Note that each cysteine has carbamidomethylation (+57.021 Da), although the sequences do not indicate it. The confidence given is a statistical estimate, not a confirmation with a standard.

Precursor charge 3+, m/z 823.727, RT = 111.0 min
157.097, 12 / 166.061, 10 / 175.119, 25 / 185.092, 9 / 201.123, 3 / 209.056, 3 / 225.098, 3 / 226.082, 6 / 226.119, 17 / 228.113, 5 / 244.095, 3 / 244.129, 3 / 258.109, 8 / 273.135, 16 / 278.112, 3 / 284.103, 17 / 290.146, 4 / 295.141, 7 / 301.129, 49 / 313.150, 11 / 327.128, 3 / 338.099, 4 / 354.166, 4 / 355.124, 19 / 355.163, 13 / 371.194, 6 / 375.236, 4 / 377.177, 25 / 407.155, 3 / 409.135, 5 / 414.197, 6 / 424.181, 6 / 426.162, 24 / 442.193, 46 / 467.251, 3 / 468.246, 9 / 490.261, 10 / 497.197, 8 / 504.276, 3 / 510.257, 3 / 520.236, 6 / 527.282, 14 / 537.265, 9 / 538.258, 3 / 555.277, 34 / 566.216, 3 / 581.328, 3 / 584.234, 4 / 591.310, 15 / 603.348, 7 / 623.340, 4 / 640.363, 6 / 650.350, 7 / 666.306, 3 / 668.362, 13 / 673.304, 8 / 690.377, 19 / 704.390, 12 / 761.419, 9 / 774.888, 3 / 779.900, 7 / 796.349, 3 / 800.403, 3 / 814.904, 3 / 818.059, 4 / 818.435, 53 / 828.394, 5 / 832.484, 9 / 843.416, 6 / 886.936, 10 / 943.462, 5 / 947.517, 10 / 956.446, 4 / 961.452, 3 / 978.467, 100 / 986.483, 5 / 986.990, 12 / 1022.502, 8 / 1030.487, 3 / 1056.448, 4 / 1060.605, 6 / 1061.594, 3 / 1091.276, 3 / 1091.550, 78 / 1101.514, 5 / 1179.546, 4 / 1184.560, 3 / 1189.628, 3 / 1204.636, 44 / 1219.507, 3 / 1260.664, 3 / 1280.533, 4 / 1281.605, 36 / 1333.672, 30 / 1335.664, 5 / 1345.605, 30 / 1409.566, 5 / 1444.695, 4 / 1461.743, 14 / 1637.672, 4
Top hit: (-17.03)-QNEAASLSHCQAELDKLSESLR [confident]
Explained intensity: 29%
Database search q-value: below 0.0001
Source protein: RCG28487 (Gbp7, A6HW64)
Location: 397-418
Taxon: Rattus norvegicus
Stretches of unproven order: Q1-N2, C10-Q11, S20-L21
Assignments:
- 978.47: y17-NH3²⁺
- 175.12: y1
- 426.16: b4
- 355.12: b3
- 591.31: y5
- 986.99: y17²⁺
- 704.39: y6
- 886.94: y15²⁺
- 947.52: y8
- 832.48: y7
- 1022.50: y18²⁺
- 497.20: b5
- 843.42: y14²⁺
- 226.08: b2
- 1060.61: y9
- 409.14: b4-NH3
- 1409.57: b13
- 943.46: y16²⁺
- 818.06: parent-NH3³⁺
- 338.10: b3-NH3
- 584.23: b6
- 1280.53: b12
- 1637.67: b15
- 375.24: y3
- 774.89: y13²⁺
- 566.22: b6-H2O
- 1189.63: y10
- 327.13: a3
- 1260.66: y11
- 209.06: b2-NH3
- 504.28: y4
- 244.13: y4-NH3²⁺
Further peaks fit a co-eluting peptide: SPQELLCGASLISDR (2+), giving b2 185.09, y2 290.15, b3 313.15, y3 377.18, b4 442.19, y4 490.26, b5 555.28, y5 603.35, b6 668.36, y6 690.38, y7 761.42, y8 818.44, b7 828.39, b9 956.45, y10 1091.55, y11 1204.64, y12 1333.67, y13 1461.74

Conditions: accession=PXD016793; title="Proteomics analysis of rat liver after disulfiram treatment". Sample source (organism): Rattus norvegicus. Sample details: strain: Sprague-Dawley; material: liver; treatment: disulfiram; dose: 100 mg/kg body weight; medium: standard diet; time: 12 weeks. Protease used: trypsin. Spectra were recorded on Q Exactive using HCD fragmentation.